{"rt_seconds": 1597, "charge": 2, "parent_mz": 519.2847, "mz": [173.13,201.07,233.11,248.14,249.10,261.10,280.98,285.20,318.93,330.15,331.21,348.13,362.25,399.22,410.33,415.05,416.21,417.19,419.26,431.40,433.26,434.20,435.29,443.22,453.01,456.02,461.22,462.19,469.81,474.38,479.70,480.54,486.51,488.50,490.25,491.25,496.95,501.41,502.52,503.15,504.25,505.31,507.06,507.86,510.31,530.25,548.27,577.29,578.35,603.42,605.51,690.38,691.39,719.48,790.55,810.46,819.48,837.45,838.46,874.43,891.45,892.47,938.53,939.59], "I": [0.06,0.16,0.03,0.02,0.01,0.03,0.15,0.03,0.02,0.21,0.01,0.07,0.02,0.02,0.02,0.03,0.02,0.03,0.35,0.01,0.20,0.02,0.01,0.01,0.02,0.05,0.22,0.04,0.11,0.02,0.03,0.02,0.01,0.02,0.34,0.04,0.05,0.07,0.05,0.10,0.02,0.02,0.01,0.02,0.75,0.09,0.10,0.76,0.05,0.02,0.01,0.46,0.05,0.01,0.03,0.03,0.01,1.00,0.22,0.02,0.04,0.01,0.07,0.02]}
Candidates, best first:
- VTFISGNATK (confidence 0.99)
Error: -0.4 ppm
Explained intensity: 83%
Bonds covered: 8 of 9
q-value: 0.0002
Order not fixed by the main ion series: N7-A8
Fragment ions: 248.14 y2; 433.26 y4; 490.25 y5; 577.29 y6; 690.38 y7; 837.45 y8; 419.26 y8^2; 938.53 y9; 469.81 y9^2; 201.07 b2; 348.13 b3; 461.22 b4; 548.27 b5; 891.45 b9; 330.15 b3-H2O; 530.25 b5-H2O; 874.43 b9-NH3; 173.13 a2; 510.31 precursor-H2O^2; 434.20 y4 13C; 462.19 b4 13C; 491.25 y5 13C; 578.35 y6 13C; 838.46 y8 13C; 892.47 b9 13C; 939.59 y9 13C

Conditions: Conditions of this sample: run type: fraction series; organism: Methanosaeta and Candidatus Velamenicoccus archaeovorus (enrichment culture); material: cells; medium: methanogenic medium with limonene as carbon source; extract: 10 000 S pellet (10kS cells); fraction: gel slice 04. Protease: trypsin. Run on LTQ Orbitrap Velos, fragmented with CID. Fragment m/z values are accurate only to about 0.5.